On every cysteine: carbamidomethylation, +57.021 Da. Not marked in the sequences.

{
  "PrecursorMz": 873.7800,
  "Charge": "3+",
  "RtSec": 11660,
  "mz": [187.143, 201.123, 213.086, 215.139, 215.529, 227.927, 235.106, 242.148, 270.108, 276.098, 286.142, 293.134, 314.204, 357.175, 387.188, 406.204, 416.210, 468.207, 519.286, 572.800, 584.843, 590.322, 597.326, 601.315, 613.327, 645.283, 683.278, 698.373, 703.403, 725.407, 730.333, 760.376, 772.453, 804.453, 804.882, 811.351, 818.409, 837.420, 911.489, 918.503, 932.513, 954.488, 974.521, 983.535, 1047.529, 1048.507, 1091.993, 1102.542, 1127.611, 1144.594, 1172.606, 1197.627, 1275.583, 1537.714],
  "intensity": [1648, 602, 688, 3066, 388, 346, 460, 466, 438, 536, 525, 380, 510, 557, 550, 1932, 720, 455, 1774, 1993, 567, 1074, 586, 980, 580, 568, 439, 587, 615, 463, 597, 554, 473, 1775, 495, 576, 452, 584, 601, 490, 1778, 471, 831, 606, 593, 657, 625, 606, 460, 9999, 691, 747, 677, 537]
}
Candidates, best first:
1) TLVADTPLTAVDFMPDGATLAIGSSR (confident)
Theoretical neutral mass: 2618.3262 Da; Share of listed intensity explained: 65%; Organism: Homo sapiens; Observed mass: 2618.318 Da
Assigned peaks: 187.143 -> a2+; 213.086 -> internal-PD; 215.139 -> b2+; 242.148 -> internal-AIG; 270.108 -> internal-PDG; 314.204 -> b3+; 387.188 -> internal-VADT; 406.204 -> y4+; 519.286 -> y5+; 572.800 -> y12++; 590.322 -> y6+; 601.315 -> b6+; 698.373 -> b7+; 703.403 -> y7+; 760.376 -> y15-H2O++; 804.453 -> y8+; 932.513 -> y10+; 983.535 -> b10+; 1047.529 -> y11+; 1144.594 -> y12+; 1197.627 -> b12+; 1537.714 -> y15+

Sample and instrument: The sample was sourced from Homo sapiens. The sample: material: cultured cells; medium: RPMI 1640 with 10% fetal calf serum. Protease used: trypsin. These are HCD spectra.